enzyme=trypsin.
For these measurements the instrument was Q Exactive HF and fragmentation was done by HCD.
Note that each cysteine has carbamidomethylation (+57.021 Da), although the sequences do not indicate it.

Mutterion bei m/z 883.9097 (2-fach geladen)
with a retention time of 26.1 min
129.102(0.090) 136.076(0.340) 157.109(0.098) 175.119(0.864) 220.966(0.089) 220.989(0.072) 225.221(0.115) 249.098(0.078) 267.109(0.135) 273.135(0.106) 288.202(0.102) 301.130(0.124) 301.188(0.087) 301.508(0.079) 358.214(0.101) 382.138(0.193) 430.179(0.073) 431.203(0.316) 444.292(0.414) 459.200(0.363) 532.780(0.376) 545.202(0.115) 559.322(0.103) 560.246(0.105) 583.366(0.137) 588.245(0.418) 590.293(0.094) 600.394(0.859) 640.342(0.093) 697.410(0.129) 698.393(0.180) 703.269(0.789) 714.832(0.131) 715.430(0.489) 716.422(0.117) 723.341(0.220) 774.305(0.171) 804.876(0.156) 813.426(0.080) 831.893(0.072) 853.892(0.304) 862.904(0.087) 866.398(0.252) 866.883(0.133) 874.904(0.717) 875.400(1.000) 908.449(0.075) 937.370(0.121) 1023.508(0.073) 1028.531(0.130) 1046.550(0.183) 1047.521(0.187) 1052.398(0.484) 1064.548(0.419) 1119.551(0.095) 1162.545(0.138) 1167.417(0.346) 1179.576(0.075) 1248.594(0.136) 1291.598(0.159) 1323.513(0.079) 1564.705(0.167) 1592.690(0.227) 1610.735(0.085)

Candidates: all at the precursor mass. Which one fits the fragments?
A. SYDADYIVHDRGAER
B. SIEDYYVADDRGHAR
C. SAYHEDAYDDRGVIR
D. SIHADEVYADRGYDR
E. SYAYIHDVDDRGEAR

C = SAYHEDAYDDRGVIR. The matched b and y ions number 2 for A, 2 for B, 20 for C, 2 for D and 3 for E.

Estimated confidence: 99%
Identified fragments: 175.119 y1+, 288.202 y2+, 444.292 y4+, 600.394 y5+, 715.430 y6+, 1064.548 y9+, 532.780 y9++, 1179.576 y10+, 590.293 y10++, 723.341 y12++, 804.876 y13++, 459.200 b4+, 588.245 b5+, 703.269 b6+, 774.305 b7+, 937.370 b8+, 1052.398 b9+, 1167.417 b10+, 1323.513 b11+, 1592.690 b14+, 157.109 y1-H2O+, 583.366 y5-NH3+, 697.410 y6-H2O+, 698.393 y6-NH3+, 813.426 y7-NH3+, 1046.550 y9-H2O+, 1047.521 y9-NH3+, 1162.545 y10-NH3+, 1291.598 y11-NH3+, 714.832 y12-NH3++, 431.203 a4+, 560.246 a5+, 1564.705 a14+, 874.904 p-H2O++, 875.400 p-NH3++, 249.098 int HE-H2O, 267.109 int HE, 273.135 int YH-CO, 301.130 int YH, 382.138 int HED, 545.202 int YHED, 136.076 imm(Y)